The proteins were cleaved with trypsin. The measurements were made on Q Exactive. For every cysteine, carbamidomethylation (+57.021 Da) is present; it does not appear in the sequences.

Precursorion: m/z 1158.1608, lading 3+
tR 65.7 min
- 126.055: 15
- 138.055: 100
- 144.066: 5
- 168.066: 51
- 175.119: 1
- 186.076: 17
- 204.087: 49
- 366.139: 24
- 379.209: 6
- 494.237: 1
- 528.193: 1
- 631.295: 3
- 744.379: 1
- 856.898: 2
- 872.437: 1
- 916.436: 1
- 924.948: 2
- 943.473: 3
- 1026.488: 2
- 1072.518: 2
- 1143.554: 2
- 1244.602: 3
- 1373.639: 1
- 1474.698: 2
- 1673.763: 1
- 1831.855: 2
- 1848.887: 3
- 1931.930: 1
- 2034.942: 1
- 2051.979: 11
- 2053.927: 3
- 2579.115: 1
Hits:
1) FN[Glycan:HexNAc4Hex5]LTETAEAQIHDGFR at M+1	0.90
Modified residues: an N-glycan of composition HexNAc4Hex5 on N2 | Intensity explained: 91% | Bonds covered: 12 of 15 | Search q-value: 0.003 | Precursor neutral mass: 3471.461 Da (M+1 peak) | Order not fixed by the main ion series: F1-L3, G14-F15
Fragment annotation: ox HexNAc fragment at 138.055, ox HexNAc fragment at 144.066, ox HexNAc-2H2O at 168.066, y1 at 175.119, ox HexNAc-H2O at 186.076, ox HexNAc at 204.087, ox HexHexNAc at 366.139, y3 at 379.209, y4 at 494.237, ox Hex2HexNAc at 528.193, y5 at 631.295, y6 at 744.379, y7 at 872.437, Y0 2+ at 924.948, y8 at 943.473, Y1 2+ at 1026.488, y9 at 1072.518, y10 at 1143.554, y11 at 1244.602, y12 at 1373.639, y13 at 1474.698, Y0 at 1848.887, Y1 at 2051.979